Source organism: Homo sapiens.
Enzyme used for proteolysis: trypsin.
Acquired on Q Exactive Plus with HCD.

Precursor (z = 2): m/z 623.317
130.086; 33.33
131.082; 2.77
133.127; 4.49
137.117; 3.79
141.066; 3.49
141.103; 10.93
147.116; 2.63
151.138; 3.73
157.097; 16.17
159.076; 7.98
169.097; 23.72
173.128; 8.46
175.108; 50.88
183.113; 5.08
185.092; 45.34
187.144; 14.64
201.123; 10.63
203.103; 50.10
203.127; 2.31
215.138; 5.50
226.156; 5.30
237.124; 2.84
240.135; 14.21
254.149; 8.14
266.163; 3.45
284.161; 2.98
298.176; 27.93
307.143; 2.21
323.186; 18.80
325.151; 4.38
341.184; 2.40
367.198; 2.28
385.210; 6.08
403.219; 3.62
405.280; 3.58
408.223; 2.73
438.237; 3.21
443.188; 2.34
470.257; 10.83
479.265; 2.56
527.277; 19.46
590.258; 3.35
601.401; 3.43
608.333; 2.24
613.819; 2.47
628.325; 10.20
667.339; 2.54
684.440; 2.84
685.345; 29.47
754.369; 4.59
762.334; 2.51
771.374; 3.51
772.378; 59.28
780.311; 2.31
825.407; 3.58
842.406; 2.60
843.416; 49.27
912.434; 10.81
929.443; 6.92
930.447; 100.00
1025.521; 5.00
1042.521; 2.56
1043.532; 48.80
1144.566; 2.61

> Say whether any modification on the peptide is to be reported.
Yes, modified as follows: a SILAC label on K13.

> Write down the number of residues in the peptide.
The peptide is 13 residues long.

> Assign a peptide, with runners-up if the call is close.
TTLSASGTGFGDK[Label:2H(4)] (prob. 99%)

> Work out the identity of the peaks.
y10 930.447; y8 772.378; a2 175.108; b2 203.103; y9 843.416; y11 1043.532; b2-H2O 185.092; y7 685.345; b3-H2O 298.176; y5 527.277; y3 323.186; internal TL-CO 187.144; y4 470.257; y10-H2O 912.434; internal LS 201.123; y6 628.325; internal LS-CO 173.128; internal SA 159.076; b4-H2O 385.210; internal TL 215.138; internal LS-H2O 183.113; y11-H2O 1025.521; y8-H2O 754.369; y1-H2O 133.127; y1 151.138; b4 403.219; y9-H2O 825.407; internal SA-H2O 141.066; y2 266.163; internal SA-CO 131.082; y7-H2O 667.339

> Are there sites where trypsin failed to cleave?
None present.

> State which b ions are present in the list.
b2 and b4.

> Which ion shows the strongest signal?
It is y10 at m/z 930.447: the last 10 residues (SASGTGFGDK), charge 1+.

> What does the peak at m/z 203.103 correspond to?
At m/z 203.103: b2, corresponding to the first 2 residues (TT), charge 1+.